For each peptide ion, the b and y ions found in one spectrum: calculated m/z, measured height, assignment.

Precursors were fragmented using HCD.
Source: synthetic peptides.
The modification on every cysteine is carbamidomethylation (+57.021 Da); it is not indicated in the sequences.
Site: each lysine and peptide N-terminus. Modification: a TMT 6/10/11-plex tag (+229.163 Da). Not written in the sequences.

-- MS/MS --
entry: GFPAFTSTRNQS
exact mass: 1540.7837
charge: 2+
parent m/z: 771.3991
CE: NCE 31
mz,Rel. Int.,label
234.108,2,y2
287.192,35,b1
348.151,4,y3
434.260,100,b2
504.252,3,y4
531.313,3,b3
554.773,5,y10(2+)
597.827,30,b9(2+)
602.350,19,b4
605.300,4,y5
628.307,3,y11(2+)
654.849,16,b10(2+)
692.332,11,y6
718.878,26,b11(2+)
793.380,11,y7
850.466,16,b6
937.498,8,b7
940.448,10,y8
1011.485,12,y9
1038.546,7,b8
1108.538,85,y10
1255.607,10,y11

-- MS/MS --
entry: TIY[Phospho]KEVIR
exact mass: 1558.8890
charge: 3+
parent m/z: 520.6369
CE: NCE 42
mz,Rel. Int.,label
175.119,100,y1
288.203,17,y2
331.218,16,b1
387.271,23,y3
437.290,2,y5(2+)
444.302,19,b2
516.314,8,y4
522.798,18,b4(2+)
558.804,7,y6(2+)
587.320,43,b5(2+)
615.346,7,y7(2+)
636.854,17,b6(2+)
687.332,4,b3
693.396,18,b7(2+)
1116.602,3,y6

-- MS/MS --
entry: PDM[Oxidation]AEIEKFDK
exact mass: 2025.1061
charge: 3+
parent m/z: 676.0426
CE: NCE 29
mz,Rel. Int.,label
376.276,100,y1
442.250,73,b2
491.303,13,y2
498.318,40,y4(2+)
562.839,11,y5(2+)
619.381,34,y6(2+)
638.371,18,y3
683.903,5,y7(2+)
694.878,16,b8(2+)
719.421,16,y8(2+)
768.413,9,b9(2+)
789.365,11,b5
792.939,29,y9(2+)
825.926,36,b10(2+)
850.453,6,y10(2+)

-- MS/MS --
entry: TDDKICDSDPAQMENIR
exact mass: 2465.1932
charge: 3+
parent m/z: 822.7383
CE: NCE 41
mz,Rel. Int.,label
175.119,29,y1
288.203,6,y2
331.218,6,b1
402.246,12,y3
446.245,17,b2
459.768,8,b4(2+)
516.310,6,b5(2+)
531.289,4,y4
561.272,35,b3
596.326,3,b6(2+)
653.839,20,b7(2+)
662.329,6,y5
697.355,4,b8(2+)
754.869,44,b9(2+)
790.388,6,y6
803.395,3,b10(2+)
838.914,6,b11(2+)
861.425,7,y7
902.943,3,b12(2+)
918.530,1,b4
953.472,2,y14(2+)
958.477,100,y8
1073.504,1,y9
1160.536,7,y10
1275.563,1,y11
1435.594,2,y12
1508.730,1,b9

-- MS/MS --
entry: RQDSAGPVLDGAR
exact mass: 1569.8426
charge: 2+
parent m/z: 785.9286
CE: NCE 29
mz,Rel. Int.,label
175.119,21,y1
303.178,100,y3
386.271,10,b1
418.204,3,y4
422.727,2,b6(2+)
471.254,4,b7(2+)
514.330,2,b2
520.788,6,b8(2+)
531.289,1,y5
577.330,3,b9(2+)
629.357,35,b3
630.357,6,y6
634.843,14,b10(2+)
663.354,5,b11(2+)
698.873,6,b12(2+)
716.389,2,b4
727.410,3,y7
784.431,4,y8
787.426,2,b5
844.447,4,b6
855.468,3,y9
942.500,36,y10
1040.569,4,b8
1057.527,4,y11
1153.653,3,b9
1185.586,9,y12
1268.680,59,b10
1325.701,2,b11
1396.738,8,b12

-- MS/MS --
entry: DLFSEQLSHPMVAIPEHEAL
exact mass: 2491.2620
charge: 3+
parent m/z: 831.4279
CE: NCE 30
mz,Rel. Int.,label
132.102,3,y1
332.182,2,y3
345.197,5,b1
458.281,2,b2
469.241,19,y4
598.283,2,y5
603.813,2,y11(2+)
605.350,7,b3
643.833,32,b9(2+)
672.342,4,y12(2+)
692.382,7,b4
695.336,42,y6
757.879,17,b11(2+)
807.413,26,b12(2+)
808.420,11,y7
821.424,11,b5
842.932,78,b13(2+)
879.457,4,y8
899.474,100,b14(2+)
949.483,15,b6
978.525,4,y9
1012.522,48,b16(2+)
1062.567,12,b7
1081.051,3,b17(2+)
1109.566,3,y10
1149.599,25,b8
1206.619,21,y11
1286.658,8,b9

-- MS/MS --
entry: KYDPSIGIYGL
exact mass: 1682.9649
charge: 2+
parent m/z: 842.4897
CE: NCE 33
mz,Rel. Int.,label
132.102,1,y1
189.123,3,y2
352.187,11,y3
525.305,13,b5(2+)
581.847,17,b6(2+)
587.428,3,b1
610.358,100,b7(2+)
666.900,70,b8(2+)
748.432,26,b9(2+)
750.491,2,b2
776.942,13,b10(2+)
819.461,6,y8
865.518,24,b3
1049.603,3,b5
1162.687,3,b6
1219.709,6,b7
1332.793,4,b8